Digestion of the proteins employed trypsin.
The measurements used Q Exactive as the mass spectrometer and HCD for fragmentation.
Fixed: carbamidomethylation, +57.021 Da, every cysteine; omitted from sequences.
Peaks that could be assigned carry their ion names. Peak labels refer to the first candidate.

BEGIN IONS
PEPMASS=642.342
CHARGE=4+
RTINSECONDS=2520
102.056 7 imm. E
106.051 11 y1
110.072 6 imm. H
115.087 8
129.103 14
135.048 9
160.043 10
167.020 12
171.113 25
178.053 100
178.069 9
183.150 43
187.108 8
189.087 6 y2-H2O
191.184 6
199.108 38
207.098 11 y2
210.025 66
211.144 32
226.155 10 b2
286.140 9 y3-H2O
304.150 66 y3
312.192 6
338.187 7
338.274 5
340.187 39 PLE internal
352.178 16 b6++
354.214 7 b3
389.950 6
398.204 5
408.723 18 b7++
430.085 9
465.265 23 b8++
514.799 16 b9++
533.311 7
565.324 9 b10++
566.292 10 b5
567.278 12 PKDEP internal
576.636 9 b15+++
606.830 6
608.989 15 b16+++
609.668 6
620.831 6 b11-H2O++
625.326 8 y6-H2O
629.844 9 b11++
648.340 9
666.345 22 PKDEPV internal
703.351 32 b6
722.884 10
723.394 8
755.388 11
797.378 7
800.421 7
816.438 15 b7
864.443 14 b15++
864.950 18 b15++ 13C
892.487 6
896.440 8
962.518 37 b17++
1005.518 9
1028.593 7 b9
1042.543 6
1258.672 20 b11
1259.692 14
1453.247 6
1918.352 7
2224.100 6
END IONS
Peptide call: KPQPDHILVTEPKDEPVPLEPTS
Certainty: 99%
Formula: C115H184N28O38
Calculated mass: 2565.3326 Da
Share of listed intensity explained: 47%
Cleavages seen: 15 of 22
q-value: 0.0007
Peptide ends: one end was not made by the enzyme